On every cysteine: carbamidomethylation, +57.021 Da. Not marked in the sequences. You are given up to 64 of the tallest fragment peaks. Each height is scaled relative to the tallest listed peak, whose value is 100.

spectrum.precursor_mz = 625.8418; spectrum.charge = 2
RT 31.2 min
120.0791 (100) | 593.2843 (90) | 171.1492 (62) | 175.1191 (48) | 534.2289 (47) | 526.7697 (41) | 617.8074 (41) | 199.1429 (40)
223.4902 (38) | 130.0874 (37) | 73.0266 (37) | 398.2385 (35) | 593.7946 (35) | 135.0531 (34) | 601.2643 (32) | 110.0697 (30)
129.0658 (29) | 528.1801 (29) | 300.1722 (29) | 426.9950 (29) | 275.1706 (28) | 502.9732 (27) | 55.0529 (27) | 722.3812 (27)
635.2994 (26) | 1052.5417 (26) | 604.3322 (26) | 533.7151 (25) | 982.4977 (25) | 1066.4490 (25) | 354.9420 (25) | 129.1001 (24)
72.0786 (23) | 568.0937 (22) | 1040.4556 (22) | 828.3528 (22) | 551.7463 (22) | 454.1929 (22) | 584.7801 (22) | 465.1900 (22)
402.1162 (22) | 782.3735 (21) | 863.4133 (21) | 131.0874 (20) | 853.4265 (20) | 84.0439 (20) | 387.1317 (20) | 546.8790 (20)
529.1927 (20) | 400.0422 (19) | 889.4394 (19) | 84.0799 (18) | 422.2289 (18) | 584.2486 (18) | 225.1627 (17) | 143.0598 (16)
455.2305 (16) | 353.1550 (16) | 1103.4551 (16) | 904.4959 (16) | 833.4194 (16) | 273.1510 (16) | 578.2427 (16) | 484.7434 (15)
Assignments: -
Ranked matches: no reliable match
Observed mass: 1249.669 Da

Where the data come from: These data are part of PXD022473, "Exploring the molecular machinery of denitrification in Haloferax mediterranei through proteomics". Organism(s): Haloferax mediterranei ATCC 33500. The sample: strain: R-4 (ATCC 33500); material: membrane fraction (detergent micelles); genotype: wild type; treatment: anaerobic with 50 mM nitrate (denitrifying); time: 6 days anaerobic incubation; medium: 20% salt water with 0.5% yeast extract; extract: Triton X-100 solubilised membrane proteins; method: reversed-phase peptide LC, positive ESI QTOF, Auto MS/MS. Digestion of the proteins employed trypsin. MS2 fragmentation method: CID.